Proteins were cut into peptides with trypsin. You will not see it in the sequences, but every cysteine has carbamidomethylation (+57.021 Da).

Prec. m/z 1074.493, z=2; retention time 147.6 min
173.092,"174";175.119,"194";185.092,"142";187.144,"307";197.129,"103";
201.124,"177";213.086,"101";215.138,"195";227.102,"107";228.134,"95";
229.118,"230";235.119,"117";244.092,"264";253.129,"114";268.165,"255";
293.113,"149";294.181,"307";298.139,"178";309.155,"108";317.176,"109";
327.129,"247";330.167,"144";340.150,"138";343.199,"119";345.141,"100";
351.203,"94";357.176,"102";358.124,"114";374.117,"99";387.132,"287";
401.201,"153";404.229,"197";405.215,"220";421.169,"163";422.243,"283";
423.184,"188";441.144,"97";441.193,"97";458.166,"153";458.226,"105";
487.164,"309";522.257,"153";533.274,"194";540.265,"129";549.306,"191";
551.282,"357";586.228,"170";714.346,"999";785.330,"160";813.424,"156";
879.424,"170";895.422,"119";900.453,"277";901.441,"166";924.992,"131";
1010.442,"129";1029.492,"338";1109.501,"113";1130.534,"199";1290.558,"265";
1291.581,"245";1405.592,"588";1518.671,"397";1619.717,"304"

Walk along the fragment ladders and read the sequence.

The uncharged mass of the precursor at m/z 1074.493 (2+) is 2146.971 Da.

y series read C-terminus first; origin at water plus a proton (19.018):
y2 294.181: +275.163 = a gap (could be F + K, in either order)
y3 422.243: +128.062 = Q
y4 551.282: +129.039 = E
y5 714.346: +163.064 = Y
y6 813.424: +99.078 = V
y7 900.453: +87.029 = S
y8 1029.492: +129.039 = E
y9 1130.534: +101.042 = T
y10 1290.558: +160.024 = C(+57.02)
y11 1405.592: +115.034 = D
y12 1518.671: +113.079 = L/I
y13 1619.717: +101.046 = T
Interval from the last y ion to the full peptide (MH+): 528.26 = a stretch that the mass alone does not identify

b series, N-terminal residue first, counted from a proton (1.007):
b2 173.092: +172.085 = a gap (could be A + T, in either order)
b4 401.201: +228.109 = a gap (could be D + L/I, or E + V, or M + P, in either order)

Joining the ladders at b 401.201 and y 1619.717: 128.07 = Q

These singly charged ions give only part of the sequence: (172.085 Da)(228.109 Da)QTLDCTESVYEQ(275.163 Da). Leu and Ile weigh the same, so both are written L.

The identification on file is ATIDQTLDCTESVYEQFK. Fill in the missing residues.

AT weighs 172.085, for the gap of 172.085.
ID weighs 228.111, for the gap of 228.109.
FK weighs 275.163, for the gap of 275.163.
Total: 2146.973 Da calculated, 2146.971 Da from the precursor.

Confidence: 99%
Annotated peaks:
294.181,y2
422.243,y3
551.282,y4
714.346,y5
813.424,y6
900.453,y7
1029.492,y8
1130.534,y9
1290.558,y10
1405.592,y11
1518.671,y12
1619.717,y13
173.092,b2
401.201,b4
404.229,y3-18
405.215,y3-17
533.274,y4-18
268.165,b3-18
187.144,internal-TI-28
197.129,internal-TI-18
201.124,internal-ID-28
215.138,internal-TI
229.118,internal-ID
244.092,internal-DQ
293.113,internal-YE
327.129,internal-DQT-18
330.167,internal-TID
343.199,internal-QTL
345.141,internal-DQT
357.176,internal-IDQ
421.169,internal-YEQ
458.226,internal-TIDQ